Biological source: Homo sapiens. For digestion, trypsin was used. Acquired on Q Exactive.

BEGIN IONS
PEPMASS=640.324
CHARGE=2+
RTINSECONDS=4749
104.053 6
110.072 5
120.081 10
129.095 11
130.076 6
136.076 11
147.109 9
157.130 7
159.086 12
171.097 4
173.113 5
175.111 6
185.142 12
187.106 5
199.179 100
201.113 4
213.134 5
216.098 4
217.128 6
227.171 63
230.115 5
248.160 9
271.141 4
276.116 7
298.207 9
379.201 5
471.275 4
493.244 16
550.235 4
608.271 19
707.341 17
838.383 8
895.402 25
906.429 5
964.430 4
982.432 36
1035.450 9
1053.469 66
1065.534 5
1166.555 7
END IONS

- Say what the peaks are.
  y2 +TK at 248.160 | y3 +M at 379.201 | y4 +N at 493.244 | y5 +D at 608.271 | y6 +V at 707.341 | y7 +M at 838.383 | y8 +G at 895.402 | y9 +S at 982.432 | y10 +A at 1053.469 | y11 +L at 1166.555 | y9-H2O at 964.430 | a2 at 199.179 | internal ASG at 216.098 | immonium M at 104.053

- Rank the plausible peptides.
  LLASGMVDNMTK
Confidence: very high

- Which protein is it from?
  Leukocyte elastase inhibitor (SERPINB1, P30740), residues 147 to 158.